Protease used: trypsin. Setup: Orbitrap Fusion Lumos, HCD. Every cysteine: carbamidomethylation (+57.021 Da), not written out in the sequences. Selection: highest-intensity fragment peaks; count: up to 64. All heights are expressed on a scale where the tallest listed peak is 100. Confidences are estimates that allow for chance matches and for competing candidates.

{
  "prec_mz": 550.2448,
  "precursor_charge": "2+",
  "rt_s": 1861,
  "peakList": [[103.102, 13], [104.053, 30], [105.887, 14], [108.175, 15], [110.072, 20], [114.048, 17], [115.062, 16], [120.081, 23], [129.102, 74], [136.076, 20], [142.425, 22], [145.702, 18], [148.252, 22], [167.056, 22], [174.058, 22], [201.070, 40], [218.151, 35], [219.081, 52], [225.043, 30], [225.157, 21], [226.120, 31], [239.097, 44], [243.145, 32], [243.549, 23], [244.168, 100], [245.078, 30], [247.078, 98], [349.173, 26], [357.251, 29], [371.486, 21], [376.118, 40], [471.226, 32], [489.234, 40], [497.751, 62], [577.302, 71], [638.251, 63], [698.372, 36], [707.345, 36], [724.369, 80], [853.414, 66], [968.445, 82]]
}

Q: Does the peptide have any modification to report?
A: No modification to report.

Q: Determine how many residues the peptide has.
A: The peptide is 10 residues long.

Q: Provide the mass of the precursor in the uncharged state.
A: 1098.475 Da; that is (m/z − 1.00728) times 2.

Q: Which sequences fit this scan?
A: MDEFGSTNKA
Certainty: confident

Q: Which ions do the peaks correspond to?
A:
247.078: b2
968.445: y9
724.369: y7
577.302: y6
853.414: y8
219.081: a2
376.118: b3
707.345: y7-NH3
218.151: y2
104.053: Imm-M
120.081: Imm-F

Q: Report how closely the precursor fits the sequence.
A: The error is +9.0 ppm, given a calculated m/z of 550.2399.